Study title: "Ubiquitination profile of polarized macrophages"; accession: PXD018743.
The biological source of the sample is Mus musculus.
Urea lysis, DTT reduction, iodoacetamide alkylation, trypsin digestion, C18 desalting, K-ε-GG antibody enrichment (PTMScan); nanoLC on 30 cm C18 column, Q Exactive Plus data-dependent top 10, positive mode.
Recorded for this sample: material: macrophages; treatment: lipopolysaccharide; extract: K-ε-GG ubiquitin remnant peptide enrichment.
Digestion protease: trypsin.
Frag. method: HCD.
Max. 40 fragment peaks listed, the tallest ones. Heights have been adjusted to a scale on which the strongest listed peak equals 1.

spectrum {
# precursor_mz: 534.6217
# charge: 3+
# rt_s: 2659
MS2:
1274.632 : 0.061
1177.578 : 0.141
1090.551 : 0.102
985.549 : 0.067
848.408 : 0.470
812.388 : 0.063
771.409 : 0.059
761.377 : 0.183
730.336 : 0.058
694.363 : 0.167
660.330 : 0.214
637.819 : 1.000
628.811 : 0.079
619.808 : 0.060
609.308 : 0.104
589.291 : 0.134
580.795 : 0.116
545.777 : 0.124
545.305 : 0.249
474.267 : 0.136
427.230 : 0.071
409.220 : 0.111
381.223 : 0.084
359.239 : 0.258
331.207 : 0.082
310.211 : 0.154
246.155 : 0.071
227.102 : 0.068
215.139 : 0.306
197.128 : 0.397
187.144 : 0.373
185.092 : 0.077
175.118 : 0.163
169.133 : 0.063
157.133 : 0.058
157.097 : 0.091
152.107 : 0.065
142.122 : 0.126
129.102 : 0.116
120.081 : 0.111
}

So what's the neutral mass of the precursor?
With 1.00728 as the proton mass, (m/z − 1.00728) × 3 = 1600.843 Da.

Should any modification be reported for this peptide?
Yes. Modification entry: a diglycine remnant of ubiquitin on K6.

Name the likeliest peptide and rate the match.
LTLPSK(gg)STDADLAR 0.99

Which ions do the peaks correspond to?
157.10 is int(PS-CO), 175.12 is y1, 185.09 is int(PS), 187.14 is a2, 197.13 is b2-H2O, 215.14 is b2, 246.16 is y2, 310.21 is b3-H2O, 359.24 is y3, 409.22 is int(PSK(gg)-H2O), 427.23 is int(PSK(gg)), 474.27 is y4, 545.31 is y5, 545.78 is y9^2+, 589.29 is y10^2+, 628.81 is y11-H2O^2+, 637.82 is y11^2+, 660.33 is y6, 694.36 is y12^2+, 730.34 is int(PSK(gg)STD), 761.38 is y7, 848.41 is y8, 1090.55 is y9, 1177.58 is y10, 1274.63 is y11

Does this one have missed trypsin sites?
It has none.

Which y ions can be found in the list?
y1, y2, y3, y4, y5, y6, y7, y8, y9, y10, y11 and y12.

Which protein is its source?
C-Maf-inducing protein (Cmip, Q9D486), residues 641 to 654.

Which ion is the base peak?
m/z: 637.819 | Ion: y11^2+ | Description: the last 11 residues (PSKSTDADLAR), charge 2+